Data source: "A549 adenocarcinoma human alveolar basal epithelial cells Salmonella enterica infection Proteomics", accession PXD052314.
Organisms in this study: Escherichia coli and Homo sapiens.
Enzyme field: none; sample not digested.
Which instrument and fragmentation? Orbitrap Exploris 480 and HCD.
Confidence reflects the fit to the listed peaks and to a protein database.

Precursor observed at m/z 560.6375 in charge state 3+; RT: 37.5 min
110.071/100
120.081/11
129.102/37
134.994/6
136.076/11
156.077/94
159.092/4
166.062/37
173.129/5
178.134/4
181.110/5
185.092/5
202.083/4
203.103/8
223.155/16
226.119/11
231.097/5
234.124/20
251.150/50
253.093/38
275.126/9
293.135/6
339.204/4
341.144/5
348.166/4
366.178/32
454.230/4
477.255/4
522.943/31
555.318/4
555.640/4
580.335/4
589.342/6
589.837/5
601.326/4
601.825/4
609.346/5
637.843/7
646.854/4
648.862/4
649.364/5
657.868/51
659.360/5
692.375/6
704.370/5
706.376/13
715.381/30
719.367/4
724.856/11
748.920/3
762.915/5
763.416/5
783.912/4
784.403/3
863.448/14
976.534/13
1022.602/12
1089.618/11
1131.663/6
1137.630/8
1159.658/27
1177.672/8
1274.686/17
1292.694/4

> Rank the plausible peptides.
IHDPQLLTERALHH
Confidence: very high, 99%

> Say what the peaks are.
  156.077 y1 +H
  293.135 y2 +H
  477.255 y4 +AL
  863.448 y7 +TER
  976.534 y8 +L
  1089.618 y9 +L
  609.346 y10++ +Q
  657.868 y11++ +P
  715.381 y12++ +D
  783.912 y13++ +H
  522.943 y13+++
  251.150 b2 +IH
  366.178 b3 +D
  704.370 b6 +PQL
  1274.686 b11
  637.843 b11++
  762.915 b13++ +LH
  275.126 y2-H2O
  648.862 y11-H2O++
  706.376 y12-H2O++
  348.166 b3-H2O
  223.155 a2
  203.103 int TE-CO
  226.119 int PQ
  231.097 int TE
  253.093 int HD
  339.204 int PQL
  341.144 int DPQ
  454.230 int DPQL
  110.071 Imm-H
  649.364 y11-H2O++ isotope
  763.416 b13++ isotope